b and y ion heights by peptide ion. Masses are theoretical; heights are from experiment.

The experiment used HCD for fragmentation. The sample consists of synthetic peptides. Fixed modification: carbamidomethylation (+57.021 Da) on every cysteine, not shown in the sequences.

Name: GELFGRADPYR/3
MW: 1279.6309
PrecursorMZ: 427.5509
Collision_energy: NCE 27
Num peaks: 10
175.119 10 y1
187.071 27 b2
218.121 1 y3 2+
300.155 4 b3
417.714 33 y7 2+
435.235 64 y3
491.249 84 y8 2+
547.791 100 y9 2+
621.299 2 y5
660.346 31 b6

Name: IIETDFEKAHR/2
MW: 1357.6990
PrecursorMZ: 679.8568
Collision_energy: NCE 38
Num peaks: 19
175.119 52 y1
227.175 43 b2
312.178 18 y2
320.680 2 y5 2+
356.218 7 b3
383.215 34 y3
394.214 13 y6 2+
451.728 7 y7 2+
457.266 1 b4
502.251 17 y8 2+
511.310 49 y4
566.773 14 y9 2+
623.315 11 y10 2+
640.353 29 y5
787.421 73 y6
902.448 37 y7
1003.496 64 y8
1132.538 100 y9
1245.622 11 y10

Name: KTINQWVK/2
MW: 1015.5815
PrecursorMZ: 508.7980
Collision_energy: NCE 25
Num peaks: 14
147.113 35 y1
230.150 9 b2
246.181 10 y2
343.234 3 b3
386.211 7 b6 2+
432.261 6 y3
444.751 1 y7 2+
560.319 6 y4
585.336 7 b5
674.362 22 y5
771.415 15 b6
787.446 47 y6
870.483 41 b7
888.494 100 y7

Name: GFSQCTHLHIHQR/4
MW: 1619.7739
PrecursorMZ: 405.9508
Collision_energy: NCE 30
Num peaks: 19
175.119 23 y1
205.097 20 b2
220.622 15 y3 2+
277.164 15 y4 2+
292.129 2 b3
303.178 27 y2
345.693 20 y5 2+
347.862 2 y8 3+
401.205 8 y9 3+
402.235 13 y6 2+
440.236 73 y3
470.765 35 y7 2+
472.902 10 y11 3+
521.289 32 y8 2+
553.320 43 y4
601.304 100 y9 2+
690.379 57 y5
803.464 28 y6
940.522 7 y7

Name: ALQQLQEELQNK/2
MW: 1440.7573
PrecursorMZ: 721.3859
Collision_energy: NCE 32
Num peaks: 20
147.113 21 y1
185.128 85 b2
261.156 100 y2
313.187 86 b3
389.214 56 y3
441.246 50 b4
444.725 2 y7 2+
502.298 71 y4
554.330 25 b5
629.325 5 y10 2+
631.341 47 y5
682.388 4 b6
760.384 64 y6
811.431 4 b7
888.442 63 y7
940.473 3 b8
1001.526 68 y8
1053.557 2 b9
1129.585 42 y9
1257.643 12 y10

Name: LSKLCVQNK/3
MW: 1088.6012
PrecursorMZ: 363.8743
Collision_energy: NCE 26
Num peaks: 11
147.113 8 y1
201.123 1 b2
261.156 12 y2
329.218 11 b3
389.214 8 y3
445.250 20 y7 2+
488.283 12 y4
488.766 100 y8 2+
602.333 1 b5
648.313 37 y5
761.397 63 y6

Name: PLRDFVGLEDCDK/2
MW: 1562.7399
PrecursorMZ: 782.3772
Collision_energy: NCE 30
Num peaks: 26
147.113 43 y1
211.144 3 b2
262.140 36 y2
367.245 14 b3
422.170 81 y3
482.272 25 b4
514.282 3 b9 2+
537.197 62 y4
571.796 15 b10 2+
629.341 17 b5
666.240 37 y5
677.309 8 y11 2+
709.324 29 b12 2+
728.409 57 b6
733.851 7 y12 2+
779.324 10 y6
785.430 22 b7
836.345 54 y7
898.515 46 b8
935.414 14 y8
1027.557 56 b9
1082.482 20 y9
1142.584 100 b10
1197.509 9 y10
1302.615 14 b11
1417.642 42 b12

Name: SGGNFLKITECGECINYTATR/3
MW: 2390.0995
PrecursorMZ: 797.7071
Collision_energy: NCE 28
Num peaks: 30
145.061 5 b2
175.119 10 y1
202.082 4 b3
276.167 7 y2
316.125 5 b4
347.204 14 y3
448.251 33 y4
463.194 10 b5
499.740 5 y8 2+
576.278 11 b6
611.315 35 y5
672.787 6 y11 2+
704.373 5 b7
725.358 100 y6
777.340 5 b14 2+
817.457 17 b8
838.442 40 y7
908.422 7 y15 2+
918.504 9 b9
964.964 10 y16 2+
998.472 45 y8
1038.498 11 y17 2+
1047.547 16 b10
1127.515 10 y9
1184.536 17 y10
1207.578 5 b11
1264.599 6 b12
1344.567 3 y11
1393.642 10 b13
1574.657 5 y13

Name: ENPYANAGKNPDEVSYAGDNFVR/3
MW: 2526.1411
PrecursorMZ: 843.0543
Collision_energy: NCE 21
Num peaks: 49
175.119 10 y1
244.093 21 b2
274.187 4 y2
341.146 3 b3
389.696 1 y7 2+
421.256 3 y3
471.227 8 y8 2+
504.209 7 b4
514.743 13 y9 2+
530.246 1 b10 2+
535.299 8 y4
564.278 5 y10 2+
575.246 11 b5
628.799 12 y11 2+
636.286 7 b12 2+
650.326 11 y5
689.289 6 b6
700.807 36 b13 2+
707.347 100 y6
734.839 15 y13 2+
750.342 42 b14 2+
760.326 10 b7
778.384 91 y7
791.860 4 y14 2+
793.858 27 b15 2+
817.348 6 b8
855.908 3 y15 2+
875.389 12 b16 2+
884.418 21 y16 2+
910.908 22 b17 2+
919.937 12 y17 2+
939.419 3 b18 2+
941.448 45 y8
945.442 3 b9
976.958 23 y18 2+
996.932 2 b19 2+
1012.477 20 y19 2+
1028.480 74 y9
1059.485 7 b10
1094.009 5 y20 2+
1127.548 14 y10
1142.535 28 y21 2+
1177.022 2 b22 2+
1256.591 6 y11
1271.565 1 b12
1400.608 3 b13
1468.670 2 y13
1499.676 3 b14
1586.708 1 b15

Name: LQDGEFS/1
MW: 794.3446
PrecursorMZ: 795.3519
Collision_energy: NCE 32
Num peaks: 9
106.050 4 y1
242.150 100 b2
253.118 54 y2
357.177 46 b3
414.198 14 b4
543.241 27 b5
554.209 6 y5
682.268 5 y6
690.309 8 b6